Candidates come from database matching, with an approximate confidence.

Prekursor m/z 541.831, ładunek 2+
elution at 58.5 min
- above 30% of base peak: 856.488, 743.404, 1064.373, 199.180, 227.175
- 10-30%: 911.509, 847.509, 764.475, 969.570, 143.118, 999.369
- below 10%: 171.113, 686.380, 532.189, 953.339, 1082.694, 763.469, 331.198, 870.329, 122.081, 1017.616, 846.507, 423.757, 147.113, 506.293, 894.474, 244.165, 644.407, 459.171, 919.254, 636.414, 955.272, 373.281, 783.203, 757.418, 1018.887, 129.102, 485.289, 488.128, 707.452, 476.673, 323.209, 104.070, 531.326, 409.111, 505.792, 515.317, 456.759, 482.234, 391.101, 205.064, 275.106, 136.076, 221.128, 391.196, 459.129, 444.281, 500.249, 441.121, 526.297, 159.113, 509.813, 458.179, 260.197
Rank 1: ILLGGNALSPK
Assignment confidence: 0.99
Calculated monoisotopic mass: 1081.6495 Da
Intensity explained: 55%
Backbone bonds with an ion: 9 of 10
Protein: MAD2L1-binding protein (MAD2L1BP, Q15013)
Residues: 152-162
Observed mass: 1081.647 Da
Residues whose order the peaks leave open: G5-N6
Assigned peaks:
129.10	y1-H2O+
143.12	LG-CO internal
147.11	y1+
171.11	LG internal
199.18	a2+
227.18	b2+
244.17	y2+
331.20	y3+
444.28	y4+
485.29	y10++
515.32	y5+
686.38	y7+
743.40	y8+
856.49	y9+
969.57	y10+

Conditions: The sample material stems from Homo sapiens. Sample details: strain: Jurkat; material: cells; health: T-cell acute lymphoblastic leukemia; treatment: lysis with sodium deoxycholate; dose: 0.25% (w/v); extract: HLA class I immunoprecipitation (W6/32); fraction: pooled odd fractions. The analysis was done without digesting the sample with a protease. The mass spectrometer was Orbitrap Fusion Lumos.